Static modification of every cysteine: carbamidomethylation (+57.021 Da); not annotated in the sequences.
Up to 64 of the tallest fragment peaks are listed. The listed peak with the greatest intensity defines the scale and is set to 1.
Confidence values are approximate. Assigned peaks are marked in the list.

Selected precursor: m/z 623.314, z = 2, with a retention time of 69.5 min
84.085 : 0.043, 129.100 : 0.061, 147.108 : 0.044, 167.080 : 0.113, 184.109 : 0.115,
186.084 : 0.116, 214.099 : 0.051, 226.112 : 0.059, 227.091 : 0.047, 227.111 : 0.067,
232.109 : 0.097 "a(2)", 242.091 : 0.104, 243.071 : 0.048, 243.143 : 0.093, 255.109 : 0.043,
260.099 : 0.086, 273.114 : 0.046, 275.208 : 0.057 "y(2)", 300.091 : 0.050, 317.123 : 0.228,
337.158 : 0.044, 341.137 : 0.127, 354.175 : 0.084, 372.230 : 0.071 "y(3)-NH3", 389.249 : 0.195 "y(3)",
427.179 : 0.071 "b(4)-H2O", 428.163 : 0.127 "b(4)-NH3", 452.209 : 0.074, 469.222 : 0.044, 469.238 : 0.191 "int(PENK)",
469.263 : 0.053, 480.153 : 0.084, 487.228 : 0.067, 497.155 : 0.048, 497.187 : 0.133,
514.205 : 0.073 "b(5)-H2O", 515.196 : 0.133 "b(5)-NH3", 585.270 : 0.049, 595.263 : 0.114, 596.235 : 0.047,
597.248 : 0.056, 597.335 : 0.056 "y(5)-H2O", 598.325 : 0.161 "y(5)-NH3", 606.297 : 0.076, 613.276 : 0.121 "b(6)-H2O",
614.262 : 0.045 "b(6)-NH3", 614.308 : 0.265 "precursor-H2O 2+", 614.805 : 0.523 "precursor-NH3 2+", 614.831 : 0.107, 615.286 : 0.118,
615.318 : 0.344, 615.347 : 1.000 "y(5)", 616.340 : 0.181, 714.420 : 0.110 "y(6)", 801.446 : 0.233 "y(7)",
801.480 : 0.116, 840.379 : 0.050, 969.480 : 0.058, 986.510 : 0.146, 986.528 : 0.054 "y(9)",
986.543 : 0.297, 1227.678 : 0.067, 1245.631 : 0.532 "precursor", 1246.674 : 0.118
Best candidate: QMGQSVPENKK - 0.99
Modified residues: none
Formula: C51H88N16O18S
Calculated mass: 1244.6183 Da
Bonds covered: 6 of 10
Precursor neutral mass: 1244.613 Da
Stretches of unproven order: Q1-M2, G3-Q4, P7-E8

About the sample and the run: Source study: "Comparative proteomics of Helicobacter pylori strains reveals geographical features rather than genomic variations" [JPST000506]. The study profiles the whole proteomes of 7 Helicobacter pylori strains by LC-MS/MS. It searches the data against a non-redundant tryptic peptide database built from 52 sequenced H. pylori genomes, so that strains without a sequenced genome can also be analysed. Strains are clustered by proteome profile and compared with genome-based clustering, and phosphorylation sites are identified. Conditions of this sample: organism: Helicobacter pylori. Digest: trypsin.